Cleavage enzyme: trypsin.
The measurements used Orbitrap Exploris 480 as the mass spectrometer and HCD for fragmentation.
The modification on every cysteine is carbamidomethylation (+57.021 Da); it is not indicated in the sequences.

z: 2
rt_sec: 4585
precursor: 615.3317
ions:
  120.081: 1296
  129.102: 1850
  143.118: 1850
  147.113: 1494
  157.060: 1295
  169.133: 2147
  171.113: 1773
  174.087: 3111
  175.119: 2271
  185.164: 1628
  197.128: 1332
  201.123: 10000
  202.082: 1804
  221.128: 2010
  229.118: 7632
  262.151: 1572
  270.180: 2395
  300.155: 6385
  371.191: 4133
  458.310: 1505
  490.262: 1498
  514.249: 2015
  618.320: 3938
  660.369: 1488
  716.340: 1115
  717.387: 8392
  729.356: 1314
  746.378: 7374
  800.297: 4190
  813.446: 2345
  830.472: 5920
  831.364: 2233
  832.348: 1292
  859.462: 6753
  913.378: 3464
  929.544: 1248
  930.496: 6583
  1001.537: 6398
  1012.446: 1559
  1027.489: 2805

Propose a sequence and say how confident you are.
DIAALQQEVSR
Est. probability: 0.90

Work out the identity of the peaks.
y(1) 175.119, y(2) 262.151, y(4) 490.262, y(5) 618.320, y(6) 746.378, y(7) 859.462, y(8) 930.496, y(9) 1001.537, b(2) 229.118, b(3) 300.155, b(4) 371.191, y(6)-NH3 729.356, a(2) 201.123
Apparently also in the isolation window: M(ox)HAAGNSDLVIGSDGLIR (3+, m/z 614.64): y(4) 458.310, y(6) 660.369, y(7) 717.387, b(8) 800.297, y(8) 830.472, b(9) 913.378, y(9) 929.544, b(10) 1012.446